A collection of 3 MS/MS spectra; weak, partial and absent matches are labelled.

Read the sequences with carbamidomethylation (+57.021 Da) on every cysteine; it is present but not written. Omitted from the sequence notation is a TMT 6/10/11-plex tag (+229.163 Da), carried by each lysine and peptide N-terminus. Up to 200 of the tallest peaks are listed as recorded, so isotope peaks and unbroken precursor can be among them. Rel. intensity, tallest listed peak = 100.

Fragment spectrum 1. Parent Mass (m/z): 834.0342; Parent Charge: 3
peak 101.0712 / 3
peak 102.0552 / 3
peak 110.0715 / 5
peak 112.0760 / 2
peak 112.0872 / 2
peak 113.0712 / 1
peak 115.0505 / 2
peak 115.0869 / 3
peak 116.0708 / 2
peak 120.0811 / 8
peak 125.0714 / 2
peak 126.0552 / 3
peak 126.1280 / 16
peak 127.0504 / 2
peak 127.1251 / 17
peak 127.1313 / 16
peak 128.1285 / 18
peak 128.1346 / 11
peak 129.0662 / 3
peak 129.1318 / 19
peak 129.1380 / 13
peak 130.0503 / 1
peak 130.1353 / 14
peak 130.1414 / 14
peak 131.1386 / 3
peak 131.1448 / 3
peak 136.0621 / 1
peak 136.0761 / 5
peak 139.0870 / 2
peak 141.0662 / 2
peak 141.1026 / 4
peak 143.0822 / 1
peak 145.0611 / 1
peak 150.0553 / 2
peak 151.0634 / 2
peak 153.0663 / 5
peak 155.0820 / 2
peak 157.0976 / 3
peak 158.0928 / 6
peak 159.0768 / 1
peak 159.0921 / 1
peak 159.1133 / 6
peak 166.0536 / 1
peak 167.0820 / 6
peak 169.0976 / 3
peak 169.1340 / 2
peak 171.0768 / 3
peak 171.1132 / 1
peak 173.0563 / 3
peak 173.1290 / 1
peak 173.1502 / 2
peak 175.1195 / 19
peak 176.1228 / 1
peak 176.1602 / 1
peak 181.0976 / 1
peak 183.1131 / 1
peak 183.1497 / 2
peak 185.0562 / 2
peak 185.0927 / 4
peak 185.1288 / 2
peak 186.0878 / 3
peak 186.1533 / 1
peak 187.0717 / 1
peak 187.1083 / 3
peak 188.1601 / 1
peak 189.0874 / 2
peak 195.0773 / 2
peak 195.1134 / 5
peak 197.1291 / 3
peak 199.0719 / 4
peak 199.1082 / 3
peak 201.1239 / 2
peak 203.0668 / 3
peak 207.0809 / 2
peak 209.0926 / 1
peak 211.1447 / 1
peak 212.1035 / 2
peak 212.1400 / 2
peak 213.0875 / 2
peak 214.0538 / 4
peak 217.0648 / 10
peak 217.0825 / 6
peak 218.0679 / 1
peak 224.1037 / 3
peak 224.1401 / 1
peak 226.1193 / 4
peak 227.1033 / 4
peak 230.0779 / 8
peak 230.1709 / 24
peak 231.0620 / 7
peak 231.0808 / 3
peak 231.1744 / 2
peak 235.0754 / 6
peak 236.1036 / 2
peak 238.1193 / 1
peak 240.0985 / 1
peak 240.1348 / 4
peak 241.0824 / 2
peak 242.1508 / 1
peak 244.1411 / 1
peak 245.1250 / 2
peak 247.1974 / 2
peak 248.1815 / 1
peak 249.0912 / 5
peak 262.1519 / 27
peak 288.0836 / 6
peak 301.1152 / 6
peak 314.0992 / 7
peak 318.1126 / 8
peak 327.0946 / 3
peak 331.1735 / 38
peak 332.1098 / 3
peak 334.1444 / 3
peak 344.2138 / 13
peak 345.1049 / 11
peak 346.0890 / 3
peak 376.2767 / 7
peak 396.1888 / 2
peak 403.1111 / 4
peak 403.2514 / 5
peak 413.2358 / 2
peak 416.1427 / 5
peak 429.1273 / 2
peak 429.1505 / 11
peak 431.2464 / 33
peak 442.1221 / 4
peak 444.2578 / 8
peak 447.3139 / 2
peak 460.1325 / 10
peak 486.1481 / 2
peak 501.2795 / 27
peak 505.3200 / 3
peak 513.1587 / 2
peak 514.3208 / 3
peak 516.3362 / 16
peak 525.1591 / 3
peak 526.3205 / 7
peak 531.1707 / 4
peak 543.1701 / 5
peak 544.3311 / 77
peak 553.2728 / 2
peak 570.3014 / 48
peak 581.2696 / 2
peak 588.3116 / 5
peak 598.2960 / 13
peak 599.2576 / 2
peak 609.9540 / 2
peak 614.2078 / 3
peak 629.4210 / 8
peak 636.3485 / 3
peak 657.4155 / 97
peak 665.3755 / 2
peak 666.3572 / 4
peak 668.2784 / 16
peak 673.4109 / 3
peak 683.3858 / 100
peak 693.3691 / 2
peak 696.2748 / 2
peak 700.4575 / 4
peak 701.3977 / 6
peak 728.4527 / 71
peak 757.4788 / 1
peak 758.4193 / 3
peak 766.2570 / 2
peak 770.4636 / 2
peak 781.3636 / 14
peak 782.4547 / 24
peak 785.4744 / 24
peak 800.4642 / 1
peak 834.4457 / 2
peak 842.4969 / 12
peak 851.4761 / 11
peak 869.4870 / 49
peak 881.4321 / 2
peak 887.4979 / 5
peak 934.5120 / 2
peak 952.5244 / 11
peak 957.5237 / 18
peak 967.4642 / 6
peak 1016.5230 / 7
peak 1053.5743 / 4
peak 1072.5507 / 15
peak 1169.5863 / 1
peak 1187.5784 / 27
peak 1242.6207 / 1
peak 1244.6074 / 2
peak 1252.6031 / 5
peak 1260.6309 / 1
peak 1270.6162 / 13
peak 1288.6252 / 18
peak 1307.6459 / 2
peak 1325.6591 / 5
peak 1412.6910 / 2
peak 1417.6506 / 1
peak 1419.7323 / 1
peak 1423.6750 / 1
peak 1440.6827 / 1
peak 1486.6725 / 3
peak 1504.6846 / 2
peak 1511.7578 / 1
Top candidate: NSLLAGGDDDTM(+15.99)SVIS(+79.97)GIS(+79.97)SR
Certainty: weak
Also possible: NSLLAGGDDDTM(+15.99)S(+79.97)VISGIS(+79.97)SR, very weak
Positional isomers that this scan does not fully resolve.
Organism: Homo sapiens
Peaks accounted for (first sequence): internal AG-CO (101.07) | immonium R-NH3 (112.09) | internal GG (115.05) | reporter ion (126.13) | reporter ion (127.13) | reporter ion (127.13) | reporter ion (128.13) | reporter ion (128.13) | internal AG (129.07) | reporter ion (129.13) | reporter ion (129.14) | reporter ion (130.14) | reporter ion (130.14) | reporter ion (131.14) | reporter ion (131.14) | internal GD-CO (145.06) | y1-NH3 (158.09) | internal SV-CO (159.11) | internal SV-H2O (169.10) | internal GI (171.11) | internal GD (173.06) | internal SL-CO (173.13) | y1 (175.12) | y1 13C (176.12) | internal SL-H2O (183.11) | internal LA (185.13) | internal AGG (186.09) | internal SV (187.11) | internal DT-CO (189.09) | internal DT-H2O (199.07) | internal SL (201.12) | internal DD-CO (203.07) | internal M(+15.99)S-CO (207.08) | internal M(+15.99)S-H2O (217.06) | internal DT (217.08) | internal M(+15.99)S-H2O 13C (218.07) | internal GGD (230.08) | tag ion (230.17) | internal DD (231.06) | internal TM(+15.99)-H2O (231.08) | tag ion 13C (231.17) | internal M(+15.99)S (235.08) | internal LAG (242.15) | y2-H2O (244.14) | y2-NH3 (245.13) | internal TM(+15.99) (249.09) | y2 (262.15) | internal GDD (288.08) | internal AGGD (301.12) | internal DDT-H2O (314.10) | y3-H3PO4 (331.17) | internal DDT (332.11) | internal M(+15.99)SV (334.14) | b1 (344.21) | internal GGDD (345.10) | internal DDD (346.09) | internal GDDD (403.11) | a2 (403.25) | b2-H2O (413.24) | y3 (429.15) | b2 (431.25) | y4-H3PO4 (444.26) | y5-H3PO4 (501.28) | a3 (516.34) | b3-H2O (526.32) | b3 (544.33) | y5 (599.26) | a4 (629.42) | b4 (657.42) | y6-H3PO4 (668.28) | a5 (700.46) | b5 (728.45) | a6 (757.48) | y6 (766.26) | y7-H3PO4 (781.36) | b6 (785.47) | b7 (842.50) | b8 (957.52) | y9-H3PO4 (967.46) | b9 (1072.55) | b10 (1187.58) | a11 (1260.63) | b11-H2O (1270.62) | b11 (1288.63) | b12-H2O (1417.65) | b13-H2O (1504.68)

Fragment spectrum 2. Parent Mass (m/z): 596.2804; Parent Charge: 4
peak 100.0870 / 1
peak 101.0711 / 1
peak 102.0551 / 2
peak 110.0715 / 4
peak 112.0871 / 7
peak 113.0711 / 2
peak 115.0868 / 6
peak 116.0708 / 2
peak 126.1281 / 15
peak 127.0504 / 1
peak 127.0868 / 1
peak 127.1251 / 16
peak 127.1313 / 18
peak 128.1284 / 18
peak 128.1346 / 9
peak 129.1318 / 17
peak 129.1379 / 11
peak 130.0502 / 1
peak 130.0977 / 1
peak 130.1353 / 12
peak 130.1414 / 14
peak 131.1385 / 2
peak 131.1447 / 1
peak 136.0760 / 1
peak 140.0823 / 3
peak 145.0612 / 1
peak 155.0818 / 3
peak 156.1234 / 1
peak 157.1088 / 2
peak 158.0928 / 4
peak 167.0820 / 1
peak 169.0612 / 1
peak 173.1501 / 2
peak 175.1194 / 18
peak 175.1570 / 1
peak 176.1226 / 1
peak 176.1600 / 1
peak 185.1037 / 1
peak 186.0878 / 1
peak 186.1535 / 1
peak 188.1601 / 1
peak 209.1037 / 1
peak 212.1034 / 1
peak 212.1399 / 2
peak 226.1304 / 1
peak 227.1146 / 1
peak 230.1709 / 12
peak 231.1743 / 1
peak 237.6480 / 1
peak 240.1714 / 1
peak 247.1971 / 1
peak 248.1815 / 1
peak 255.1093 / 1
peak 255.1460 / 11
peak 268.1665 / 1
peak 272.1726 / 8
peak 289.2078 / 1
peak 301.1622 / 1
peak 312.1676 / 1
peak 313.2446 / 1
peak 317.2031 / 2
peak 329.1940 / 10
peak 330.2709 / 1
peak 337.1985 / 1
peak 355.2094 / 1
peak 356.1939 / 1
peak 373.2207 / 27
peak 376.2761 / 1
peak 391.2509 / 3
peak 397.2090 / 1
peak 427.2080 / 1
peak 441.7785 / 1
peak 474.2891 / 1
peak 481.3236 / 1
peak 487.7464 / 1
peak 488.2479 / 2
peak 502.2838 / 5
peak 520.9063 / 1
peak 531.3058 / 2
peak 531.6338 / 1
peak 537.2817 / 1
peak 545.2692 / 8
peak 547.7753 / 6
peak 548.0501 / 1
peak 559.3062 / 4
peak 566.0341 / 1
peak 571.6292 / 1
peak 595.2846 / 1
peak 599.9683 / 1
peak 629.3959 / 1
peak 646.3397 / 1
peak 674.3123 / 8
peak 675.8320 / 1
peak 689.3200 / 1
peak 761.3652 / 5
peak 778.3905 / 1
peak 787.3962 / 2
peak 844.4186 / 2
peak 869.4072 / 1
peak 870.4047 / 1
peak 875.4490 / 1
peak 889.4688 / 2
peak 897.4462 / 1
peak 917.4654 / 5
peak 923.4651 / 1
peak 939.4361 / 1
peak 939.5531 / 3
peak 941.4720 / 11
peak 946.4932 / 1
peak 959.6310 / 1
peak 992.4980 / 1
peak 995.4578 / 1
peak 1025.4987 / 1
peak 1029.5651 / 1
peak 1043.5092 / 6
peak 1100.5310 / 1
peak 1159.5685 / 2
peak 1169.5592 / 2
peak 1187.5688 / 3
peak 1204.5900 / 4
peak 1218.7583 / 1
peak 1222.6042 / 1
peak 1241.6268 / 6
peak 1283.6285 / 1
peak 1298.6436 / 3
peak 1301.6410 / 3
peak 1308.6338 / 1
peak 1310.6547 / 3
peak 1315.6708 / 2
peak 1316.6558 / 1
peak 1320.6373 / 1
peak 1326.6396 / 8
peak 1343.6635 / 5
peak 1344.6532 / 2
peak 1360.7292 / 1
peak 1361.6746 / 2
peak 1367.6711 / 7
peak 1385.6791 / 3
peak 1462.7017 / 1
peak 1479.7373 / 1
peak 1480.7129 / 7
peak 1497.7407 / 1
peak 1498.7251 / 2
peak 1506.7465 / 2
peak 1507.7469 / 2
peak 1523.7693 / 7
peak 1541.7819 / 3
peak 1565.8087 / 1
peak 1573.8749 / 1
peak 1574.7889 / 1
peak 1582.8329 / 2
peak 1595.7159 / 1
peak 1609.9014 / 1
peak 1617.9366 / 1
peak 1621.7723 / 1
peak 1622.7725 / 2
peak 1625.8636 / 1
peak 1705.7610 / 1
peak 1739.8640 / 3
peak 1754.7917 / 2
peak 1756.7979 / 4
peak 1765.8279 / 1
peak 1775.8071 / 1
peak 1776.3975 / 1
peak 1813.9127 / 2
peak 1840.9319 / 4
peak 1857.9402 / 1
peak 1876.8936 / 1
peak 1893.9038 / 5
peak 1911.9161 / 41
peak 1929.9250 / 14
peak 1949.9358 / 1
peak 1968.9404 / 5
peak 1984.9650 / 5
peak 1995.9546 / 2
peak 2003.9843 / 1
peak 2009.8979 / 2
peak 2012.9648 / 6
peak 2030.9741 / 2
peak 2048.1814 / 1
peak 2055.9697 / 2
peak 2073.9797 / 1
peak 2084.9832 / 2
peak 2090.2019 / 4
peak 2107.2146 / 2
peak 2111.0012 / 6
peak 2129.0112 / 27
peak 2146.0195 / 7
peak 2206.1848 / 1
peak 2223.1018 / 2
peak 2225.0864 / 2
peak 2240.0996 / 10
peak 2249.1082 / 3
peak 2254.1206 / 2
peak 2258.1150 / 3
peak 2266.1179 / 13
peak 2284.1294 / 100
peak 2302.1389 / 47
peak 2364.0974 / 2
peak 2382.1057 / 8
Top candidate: SGQGSDRGS(+79.97)GSRPGIEGDTPR
Certainty: strong
Also possible: none
Monoisotopic mass: 2381.0924 Da; Organism: Homo sapiens
Peaks accounted for: immonium Q (101.07) | immonium E (102.06) | immonium R-NH3 (112.09) | reporter ion (126.13) | reporter ion (127.13) | reporter ion (127.13) | reporter ion (128.13) | reporter ion (128.13) | reporter ion (129.13) | reporter ion (129.14) | reporter ion (130.14) | reporter ion (130.14) | reporter ion (131.14) | reporter ion (131.14) | y1-H2O (157.11) | y1-NH3 (158.09) | y1 (175.12) | y1 13C (176.12) | tag ion (230.17) | tag ion 13C (231.17) | y2-NH3 (255.15) | internal PGI (268.17) | y2 (272.17) | a1 (289.21) | internal GSR (301.16) | b1 (317.20) | y3-H2O (355.21) | y3-NH3 (356.19) | y3 (373.22) | internal PGIE (397.21) | a3 (474.29) | b8^2+ (487.75) | y4 (488.25) | b3 (502.28) | y5 (545.27) | b4 (559.31) | b5 (646.34) | y6 (674.31) | b6 (761.37) | y7 (787.40) | y8 (844.42) | a7 (889.47) | b7 (917.47) | y9-H2O (923.47) | y9 (941.47) | b9-H3PO4 (1043.51) | b10-H3PO4 (1100.53) | b11-H3PO4 (1187.57) | y12 (1241.63) | y13-H3PO4 (1310.65) | b12-H3PO4 (1343.66) | y14-H3PO4 (1367.67) | b14-H3PO4 (1497.74) | y15-H3PO4 (1523.77) | b14 (1595.72) | b16-H3PO4 (1739.86) | b18-H3PO4 (1911.92) | b18 (2009.90) | b19-H3PO4 (2012.96) | parent (2382.11)

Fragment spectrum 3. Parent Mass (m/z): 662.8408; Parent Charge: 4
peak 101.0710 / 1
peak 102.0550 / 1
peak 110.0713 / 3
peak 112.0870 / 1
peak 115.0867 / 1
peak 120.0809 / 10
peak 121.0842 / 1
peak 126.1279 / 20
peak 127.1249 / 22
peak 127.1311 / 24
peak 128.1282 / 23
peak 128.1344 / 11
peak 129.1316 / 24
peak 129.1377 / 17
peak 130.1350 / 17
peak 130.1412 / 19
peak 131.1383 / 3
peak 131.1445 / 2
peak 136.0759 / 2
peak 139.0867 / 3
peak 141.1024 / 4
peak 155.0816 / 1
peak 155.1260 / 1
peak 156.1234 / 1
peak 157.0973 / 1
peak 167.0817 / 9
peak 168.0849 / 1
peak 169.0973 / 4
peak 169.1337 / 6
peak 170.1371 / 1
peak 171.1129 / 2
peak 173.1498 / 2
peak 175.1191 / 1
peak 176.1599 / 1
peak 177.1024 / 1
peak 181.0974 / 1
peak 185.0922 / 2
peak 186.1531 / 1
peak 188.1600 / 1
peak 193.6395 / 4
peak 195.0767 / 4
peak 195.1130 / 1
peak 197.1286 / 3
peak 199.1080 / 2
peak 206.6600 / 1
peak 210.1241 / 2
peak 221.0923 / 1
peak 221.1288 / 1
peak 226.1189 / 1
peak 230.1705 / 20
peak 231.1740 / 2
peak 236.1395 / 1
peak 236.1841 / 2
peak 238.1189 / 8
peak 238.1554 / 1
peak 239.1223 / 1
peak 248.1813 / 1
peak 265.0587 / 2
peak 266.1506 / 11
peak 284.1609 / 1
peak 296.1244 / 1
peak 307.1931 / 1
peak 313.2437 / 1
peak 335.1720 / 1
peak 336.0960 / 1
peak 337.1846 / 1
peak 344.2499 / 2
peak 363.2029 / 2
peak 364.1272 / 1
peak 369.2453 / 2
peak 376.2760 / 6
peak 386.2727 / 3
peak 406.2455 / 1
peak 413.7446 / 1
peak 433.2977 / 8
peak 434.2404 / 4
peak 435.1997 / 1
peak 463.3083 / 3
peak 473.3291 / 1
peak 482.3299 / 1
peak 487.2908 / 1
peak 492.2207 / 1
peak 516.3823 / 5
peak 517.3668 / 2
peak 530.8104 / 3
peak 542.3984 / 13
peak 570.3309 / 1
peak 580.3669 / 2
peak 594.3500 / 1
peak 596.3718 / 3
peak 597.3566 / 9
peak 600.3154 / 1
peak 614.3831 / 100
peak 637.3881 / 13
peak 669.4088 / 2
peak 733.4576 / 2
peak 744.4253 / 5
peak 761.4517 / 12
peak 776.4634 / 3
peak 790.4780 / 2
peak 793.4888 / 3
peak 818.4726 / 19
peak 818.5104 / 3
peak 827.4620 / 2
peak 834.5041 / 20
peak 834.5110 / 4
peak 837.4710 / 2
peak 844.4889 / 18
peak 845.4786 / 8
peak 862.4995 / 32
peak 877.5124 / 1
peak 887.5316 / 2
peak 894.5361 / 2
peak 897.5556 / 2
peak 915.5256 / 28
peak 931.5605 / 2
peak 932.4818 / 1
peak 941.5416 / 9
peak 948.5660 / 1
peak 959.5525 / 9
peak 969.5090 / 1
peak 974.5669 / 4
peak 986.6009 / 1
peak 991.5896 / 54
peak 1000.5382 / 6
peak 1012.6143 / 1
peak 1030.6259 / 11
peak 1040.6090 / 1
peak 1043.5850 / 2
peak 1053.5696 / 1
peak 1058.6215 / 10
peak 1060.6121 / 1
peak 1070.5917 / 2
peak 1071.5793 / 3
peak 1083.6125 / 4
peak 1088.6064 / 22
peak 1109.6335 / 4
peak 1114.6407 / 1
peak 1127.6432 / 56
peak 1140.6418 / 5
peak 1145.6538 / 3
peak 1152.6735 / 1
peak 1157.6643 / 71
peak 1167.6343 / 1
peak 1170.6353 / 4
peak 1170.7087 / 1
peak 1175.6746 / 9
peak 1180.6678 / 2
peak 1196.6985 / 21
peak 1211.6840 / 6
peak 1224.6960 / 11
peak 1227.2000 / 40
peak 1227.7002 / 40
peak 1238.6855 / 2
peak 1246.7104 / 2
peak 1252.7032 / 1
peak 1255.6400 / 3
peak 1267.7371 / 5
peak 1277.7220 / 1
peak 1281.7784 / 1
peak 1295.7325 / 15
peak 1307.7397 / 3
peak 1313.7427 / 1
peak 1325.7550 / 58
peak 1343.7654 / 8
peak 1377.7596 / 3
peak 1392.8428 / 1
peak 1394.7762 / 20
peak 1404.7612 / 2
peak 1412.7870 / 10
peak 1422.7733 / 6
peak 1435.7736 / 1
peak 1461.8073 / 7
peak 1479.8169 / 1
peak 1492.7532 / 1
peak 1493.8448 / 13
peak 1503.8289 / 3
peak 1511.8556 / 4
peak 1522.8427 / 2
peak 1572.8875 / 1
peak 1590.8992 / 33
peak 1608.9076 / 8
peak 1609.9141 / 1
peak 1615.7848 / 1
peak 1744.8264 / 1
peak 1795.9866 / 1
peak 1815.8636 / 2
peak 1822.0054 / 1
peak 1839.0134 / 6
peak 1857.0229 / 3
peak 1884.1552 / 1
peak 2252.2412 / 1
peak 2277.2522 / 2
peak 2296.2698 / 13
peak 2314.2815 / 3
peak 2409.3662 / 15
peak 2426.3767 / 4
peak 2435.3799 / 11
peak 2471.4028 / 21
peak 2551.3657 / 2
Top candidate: RIDFTPVS(+79.97)PAPS(+79.97)PTRGFGK
Certainty: very strong
Also possible: none
Monoisotopic mass: 2647.3330 Da; Organism: Homo sapiens
Peaks accounted for: immonium R-NH3 (112.09) | immonium F (120.08) | immonium F 13C (121.08) | reporter ion (126.13) | reporter ion (127.12) | reporter ion (127.13) | reporter ion (128.13) | reporter ion (128.13) | reporter ion (129.13) | reporter ion (129.14) | reporter ion (130.14) | reporter ion (130.14) | reporter ion (131.14) | reporter ion (131.14) | internal PA-CO (141.10) | internal PA (169.10) | internal PV-CO (169.13) | internal PV-CO 13C (170.14) | internal TP-CO (171.11) | internal TP-H2O (181.10) | b1^2+ (193.64) | internal PV (197.13) | internal TP (199.11) | tag ion (230.17) | tag ion 13C (231.17) | internal S(+79.97)P (265.06) | internal PAP (266.15) | internal S(+79.97)PA (336.10) | internal PVS(+79.97) (364.13) | y1 (376.28) | b1 (386.27) | y2 (433.30) | b2-NH3 (482.33) | y7-H2O^2+ (487.29) | y8-H3PO4^2+ (530.81) | y3 (580.37) | b3-H2O (596.37) | b3-NH3 (597.36) | b3 (614.38) | y4 (637.39) | a4 (733.46) | b4-NH3 (744.43) | b4 (761.45) | y5-NH3 (776.46) | y5 (793.49) | a5 (834.50) | b5-H2O (844.49) | b5-NH3 (845.48) | b5 (862.50) | y6-NH3 (877.51) | y6 (894.54) | a6 (931.56) | b6-H2O (941.54) | b6 (959.55) | y7-NH3 (974.57) | y7 (991.59) | a7 (1030.63) | b7-H2O (1040.61) | b7 (1058.62) | y8-H3PO4 (1060.61) | b8-H3PO4 (1127.64) | y9-H3PO4 (1157.66) | b9-H3PO4 (1224.70) | y9 (1255.64) | b10-H3PO4 (1295.73) | y11-H3PO4 (1325.76) | y12-H3PO4 (1492.75)

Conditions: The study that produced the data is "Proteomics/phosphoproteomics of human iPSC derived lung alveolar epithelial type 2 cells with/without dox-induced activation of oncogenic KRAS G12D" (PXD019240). In terms of species, the sample is from Homo sapiens. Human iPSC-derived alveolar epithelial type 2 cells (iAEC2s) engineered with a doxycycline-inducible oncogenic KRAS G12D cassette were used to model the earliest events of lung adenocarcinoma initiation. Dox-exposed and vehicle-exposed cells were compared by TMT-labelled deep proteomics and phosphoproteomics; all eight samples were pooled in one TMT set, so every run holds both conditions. Proteolytic enzyme: trypsin. Spectra were acquired on Q Exactive HF-X. Processing: isotope clusters collapsed and converted to charge 1; other peaks left as measured.